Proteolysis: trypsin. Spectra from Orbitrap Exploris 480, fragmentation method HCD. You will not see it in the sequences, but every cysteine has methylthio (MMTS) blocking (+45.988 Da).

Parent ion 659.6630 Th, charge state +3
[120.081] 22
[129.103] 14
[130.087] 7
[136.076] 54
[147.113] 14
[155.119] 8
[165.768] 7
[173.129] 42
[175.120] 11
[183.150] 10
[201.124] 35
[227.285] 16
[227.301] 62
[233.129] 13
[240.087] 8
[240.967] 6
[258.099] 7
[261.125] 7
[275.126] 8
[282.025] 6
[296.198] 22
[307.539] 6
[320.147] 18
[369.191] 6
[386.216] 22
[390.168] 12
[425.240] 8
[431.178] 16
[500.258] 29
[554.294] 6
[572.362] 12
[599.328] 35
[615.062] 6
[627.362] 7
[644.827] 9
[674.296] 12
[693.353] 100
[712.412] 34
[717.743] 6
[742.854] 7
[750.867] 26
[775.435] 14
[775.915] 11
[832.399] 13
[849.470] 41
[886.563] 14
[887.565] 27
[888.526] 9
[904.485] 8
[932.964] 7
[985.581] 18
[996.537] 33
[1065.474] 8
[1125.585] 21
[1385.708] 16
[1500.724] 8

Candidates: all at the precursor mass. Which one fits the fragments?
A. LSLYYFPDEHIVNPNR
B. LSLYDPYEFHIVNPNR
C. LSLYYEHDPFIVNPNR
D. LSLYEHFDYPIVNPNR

The answer is B.

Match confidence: 0.90
Fragment matches:
immonium F: 120.081
immonium Y: 136.076
a2: 173.129
y1: 175.120
b2: 201.124
int(PY-CO): 233.129
int(PY): 261.125
b3-H2O: 296.198
y3-NH3: 369.191
y3: 386.216
int(PYE): 390.168
y7++: 425.240
y4: 500.258
y9-H2O++: 554.294
y5: 599.328
y10++: 644.827
int(PYEFH): 674.296
y11++: 693.353
y6: 712.412
y12++: 750.867
y13++: 832.399
y7: 849.470
y8: 996.537
y9: 1125.585
y11: 1385.708
y12: 1500.724